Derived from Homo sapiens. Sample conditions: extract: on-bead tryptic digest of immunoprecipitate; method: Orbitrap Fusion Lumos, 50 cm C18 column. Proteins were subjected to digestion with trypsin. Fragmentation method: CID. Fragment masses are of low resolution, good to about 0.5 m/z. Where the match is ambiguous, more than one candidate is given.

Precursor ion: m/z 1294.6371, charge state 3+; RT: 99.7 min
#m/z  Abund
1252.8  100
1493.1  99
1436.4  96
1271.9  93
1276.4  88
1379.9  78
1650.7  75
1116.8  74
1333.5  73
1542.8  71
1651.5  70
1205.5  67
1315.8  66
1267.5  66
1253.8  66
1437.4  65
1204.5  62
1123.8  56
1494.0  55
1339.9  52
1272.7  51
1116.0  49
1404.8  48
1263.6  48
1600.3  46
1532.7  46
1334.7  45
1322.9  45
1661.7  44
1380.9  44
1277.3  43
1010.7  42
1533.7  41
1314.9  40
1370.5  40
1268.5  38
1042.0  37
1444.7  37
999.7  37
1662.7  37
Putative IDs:
1. LKNLLTDVLLESPVDGWQVVEAQGEDNMETEHGSK with an M+1 precursor [0.45]
2. LKNLLTDVLLESPVDGWQVVEAQGEDN(deam)METEHGSK [0.10]
3. LKNLLTDVLLESPVDGWQ(deam)VVEAQGEDNMETEHGSK [0.10]
4. LKNLLTDVLLESPVDGWQVVEAQ(deam)GEDNMETEHGSK [0.10]
Fragment matches (first sequence): 1252.8 [b11] | 1493.1 [y27(2+)] | 1436.4 [y26(2+)] | 1271.9 [y23(2+)] | 1276.4 [y11] | 1379.9 [y25(2+)] | 1650.7 [y30(2+) or b15] | 1333.5 [y12] | 1253.8 [b11 13C] | 1123.8 [b10] | 1339.9 [b12] | 1116.0 [y20(2+)] | 1532.7 [y14] | 1334.7 [y12 13C] | 1661.7 [y15] | 1277.3 [y11 13C] | 1010.7 [b9] | 1533.7 [y14 13C] | 1314.9 [y24(2+)] | 1662.7 [y15 13C]